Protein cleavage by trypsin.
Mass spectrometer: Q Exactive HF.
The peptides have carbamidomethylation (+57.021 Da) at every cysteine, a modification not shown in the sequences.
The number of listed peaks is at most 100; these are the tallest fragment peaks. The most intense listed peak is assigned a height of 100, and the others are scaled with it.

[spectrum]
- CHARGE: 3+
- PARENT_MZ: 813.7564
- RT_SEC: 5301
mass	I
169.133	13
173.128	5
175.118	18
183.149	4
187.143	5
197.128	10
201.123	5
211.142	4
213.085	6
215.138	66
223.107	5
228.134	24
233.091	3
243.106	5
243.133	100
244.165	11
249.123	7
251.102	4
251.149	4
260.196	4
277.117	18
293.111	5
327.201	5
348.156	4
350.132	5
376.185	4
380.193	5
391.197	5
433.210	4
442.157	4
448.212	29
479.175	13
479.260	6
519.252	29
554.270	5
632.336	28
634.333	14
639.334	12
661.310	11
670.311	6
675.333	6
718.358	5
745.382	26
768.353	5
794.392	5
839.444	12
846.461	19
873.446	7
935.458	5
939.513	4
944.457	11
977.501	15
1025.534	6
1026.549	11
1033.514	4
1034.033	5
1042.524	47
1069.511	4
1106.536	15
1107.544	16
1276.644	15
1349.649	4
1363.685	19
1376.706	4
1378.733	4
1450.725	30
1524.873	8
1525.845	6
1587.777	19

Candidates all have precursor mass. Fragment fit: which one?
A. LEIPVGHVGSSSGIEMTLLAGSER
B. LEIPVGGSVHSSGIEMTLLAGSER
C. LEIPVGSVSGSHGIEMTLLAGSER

Option B.

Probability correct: 99%
Fragment matches: 175.118 (y(1)+), 391.197 (y(3)+), 448.212 (y(4)+), 519.252 (y(5)+), 632.336 (y(6)+), 846.461 (y(8)+), 977.501 (y(9)+), 1106.536 (y(10)+), 1276.644 (y(12)+), 1363.685 (y(13)+), 1450.725 (y(14)+), 1587.777 (y(15)+), 794.392 (y(15)++), 944.457 (y(19)++), 1042.524 (y(21)++), 243.133 (b(2)+), 935.458 (y(19)-H2O++), 1033.514 (y(21)-H2O++), 215.138 (a(2)+), 169.133 (int. PV-CO), 183.149 (int. IP-CO), 197.128 (int. PV), 211.142 (int. IP), 1107.544 (y(10)+ iso1)
Likely co-fragmented peptide: VQVYDYYETSYSVTVSYEIK (3+), giving 228.134 (b(2)+), 260.196 (y(2)+), 327.201 (b(3)+), 639.334 (y(5)+), 768.353 (b(6)+), 839.444 (y(7)+)